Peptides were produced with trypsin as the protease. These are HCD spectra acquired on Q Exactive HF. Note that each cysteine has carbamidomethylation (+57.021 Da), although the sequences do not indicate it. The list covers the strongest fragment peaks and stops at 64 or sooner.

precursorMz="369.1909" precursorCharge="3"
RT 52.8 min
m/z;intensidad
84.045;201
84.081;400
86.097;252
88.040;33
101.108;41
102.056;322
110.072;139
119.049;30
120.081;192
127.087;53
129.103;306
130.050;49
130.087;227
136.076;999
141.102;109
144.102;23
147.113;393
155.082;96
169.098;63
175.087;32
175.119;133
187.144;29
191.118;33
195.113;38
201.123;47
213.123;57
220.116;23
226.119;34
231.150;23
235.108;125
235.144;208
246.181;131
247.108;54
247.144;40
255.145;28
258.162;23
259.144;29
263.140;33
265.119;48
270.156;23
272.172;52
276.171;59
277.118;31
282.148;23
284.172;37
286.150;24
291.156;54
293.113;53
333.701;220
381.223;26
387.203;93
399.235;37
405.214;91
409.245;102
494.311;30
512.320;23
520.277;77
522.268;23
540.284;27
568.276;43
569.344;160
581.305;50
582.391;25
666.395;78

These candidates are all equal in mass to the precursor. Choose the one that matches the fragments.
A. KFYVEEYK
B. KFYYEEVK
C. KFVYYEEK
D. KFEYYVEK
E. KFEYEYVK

E, namely KFEYEYVK. b and y ions matched: 3 for A, 3 for B, 2 for C, 4 for D and 6 for E.

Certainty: 99%
Peaks accounted for:
| m/z | ion |
|---|---|
| 84.045 | Imm-E-H2O |
| 84.081 | Imm-K-NH3 |
| 101.108 | a1 |
| 102.056 | Imm-E |
| 120.081 | Imm-F |
| 129.103 | y1-H2O |
| 130.087 | y1-NH3 |
| 136.076 | Imm-Y |
| 147.113 | y1 |
| 246.181 | y2 |
| 258.162 | b2-H2O |
| 259.144 | b2-NH3 |
| 276.171 | b2 |
| 387.203 | b3-H2O |
| 405.214 | b3 |
| 409.245 | y3 |
| 520.277 | y4-H2O |
| 540.284 | a4 |
| 568.276 | b4 |